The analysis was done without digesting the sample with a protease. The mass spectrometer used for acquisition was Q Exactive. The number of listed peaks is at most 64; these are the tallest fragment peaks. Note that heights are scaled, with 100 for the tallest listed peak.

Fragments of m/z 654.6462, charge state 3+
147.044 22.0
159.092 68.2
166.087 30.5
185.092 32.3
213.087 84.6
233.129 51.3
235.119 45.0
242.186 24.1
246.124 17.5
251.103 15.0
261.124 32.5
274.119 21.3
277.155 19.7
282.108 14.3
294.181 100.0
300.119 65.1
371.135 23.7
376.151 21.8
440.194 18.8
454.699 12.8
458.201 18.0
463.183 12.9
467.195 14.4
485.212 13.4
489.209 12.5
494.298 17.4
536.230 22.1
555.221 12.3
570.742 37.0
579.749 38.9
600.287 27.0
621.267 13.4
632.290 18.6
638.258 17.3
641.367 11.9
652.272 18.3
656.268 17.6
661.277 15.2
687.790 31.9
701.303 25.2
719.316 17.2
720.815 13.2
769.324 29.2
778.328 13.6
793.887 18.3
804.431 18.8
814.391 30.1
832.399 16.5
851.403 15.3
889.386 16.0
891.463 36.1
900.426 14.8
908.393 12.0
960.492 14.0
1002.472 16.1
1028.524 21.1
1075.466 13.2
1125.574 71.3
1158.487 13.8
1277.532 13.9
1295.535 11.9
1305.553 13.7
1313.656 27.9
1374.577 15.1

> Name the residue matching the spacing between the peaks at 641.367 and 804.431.
The two peaks differ by 163.064; this matches tyrosine (Y), residue mass 163.063.

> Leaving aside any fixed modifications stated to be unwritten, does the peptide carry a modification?
No.

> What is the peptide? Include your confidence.
YPDSWSTPHSYFSLKF (confidence 90%)

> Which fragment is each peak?
  159.092 Imm-W
  166.087 y1
  185.092 internal PD-CO
  213.087 internal PD
  233.129 a2
  235.119 internal PH
  242.186 internal LK
  246.124 internal SW-CO
  251.103 internal SY
  261.124 b2
  274.119 internal SW
  277.155 y2-NH3
  282.108 internal PDS-H2O
  294.181 y2
  300.119 internal PDS
  376.151 b3
  463.183 b4
  485.212 internal PHSY
  494.298 y4
  536.230 b9++
  570.742 b10-H2O++
  579.749 b10++
  600.287 y15+++
  641.367 y5
  652.272 b11-H2O++
  661.277 b11++
  719.316 internal PHSYFS
  769.324 b13-H2O++
  778.328 b13++
  793.887 y13++
  804.431 y6
  851.403 y14++
  891.463 y7
  1028.524 y8
  1125.574 y9
  1158.487 b10
  1313.656 y11